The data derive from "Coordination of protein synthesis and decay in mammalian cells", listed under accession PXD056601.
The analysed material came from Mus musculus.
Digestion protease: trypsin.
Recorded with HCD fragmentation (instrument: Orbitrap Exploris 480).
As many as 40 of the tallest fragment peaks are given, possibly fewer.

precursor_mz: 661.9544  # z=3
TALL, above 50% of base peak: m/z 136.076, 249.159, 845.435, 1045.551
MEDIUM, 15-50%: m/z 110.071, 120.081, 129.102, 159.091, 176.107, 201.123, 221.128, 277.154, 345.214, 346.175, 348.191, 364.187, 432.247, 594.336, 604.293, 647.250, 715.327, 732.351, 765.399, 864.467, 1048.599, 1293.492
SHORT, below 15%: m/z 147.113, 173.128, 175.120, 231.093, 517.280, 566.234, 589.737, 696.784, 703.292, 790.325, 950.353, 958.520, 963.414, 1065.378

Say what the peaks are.
175.12 → y_1
566.23 → y_5
703.29 → y_6
790.33 → y_7
950.35 → y_8
1065.38 → y_9
589.74 → y_10^2+
1293.49 → y_11
647.25 → y_11^2+
696.78 → y_12^2+
221.13 → a_2
110.07 → Imm-H
120.08 → Imm-F

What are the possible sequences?
FTTELVDLDC(+57.02)SHSC(+57.02)SGR, almost certain